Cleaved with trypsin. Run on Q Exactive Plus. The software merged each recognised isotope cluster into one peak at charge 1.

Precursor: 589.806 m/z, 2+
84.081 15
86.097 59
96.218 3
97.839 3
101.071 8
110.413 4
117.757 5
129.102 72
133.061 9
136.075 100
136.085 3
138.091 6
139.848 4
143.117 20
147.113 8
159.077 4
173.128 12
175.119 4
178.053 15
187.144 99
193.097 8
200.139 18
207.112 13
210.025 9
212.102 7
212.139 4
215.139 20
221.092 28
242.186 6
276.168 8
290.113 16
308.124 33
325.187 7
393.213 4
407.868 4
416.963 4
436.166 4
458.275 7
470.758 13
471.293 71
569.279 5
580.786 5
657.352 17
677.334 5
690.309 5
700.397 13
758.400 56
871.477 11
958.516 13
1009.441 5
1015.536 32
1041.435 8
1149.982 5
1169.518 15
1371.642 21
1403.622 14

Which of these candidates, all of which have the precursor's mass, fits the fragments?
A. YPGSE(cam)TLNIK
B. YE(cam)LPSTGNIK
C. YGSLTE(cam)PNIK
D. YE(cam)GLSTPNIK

C, sequence YGSLTE(cam)PNIK.

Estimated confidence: 90%
Peak labels: 136.075 (Y immonium), 187.144 (internal-LT-CO), 129.102 (y(1)-H2O), 471.293 (y(4)), 86.097 (L/I immonium), 758.400 (y(6)), 308.124 (b(3)), 1015.536 (y(9)), 221.092 (b(2)), 215.139 (internal-LT), 657.352 (y(5)), 290.113 (b(3)-H2O), 84.081 (K-NH3 immonium), 958.516 (y(8)), 470.758 (y(8)-H2O 2+), 871.477 (y(7)), 147.113 (y(1)), 193.097 (a(2)), 325.187 (internal-PNI), 212.102 (internal-PN), 242.186 (y(2)-H2O), 690.309 (b(6)-H2O)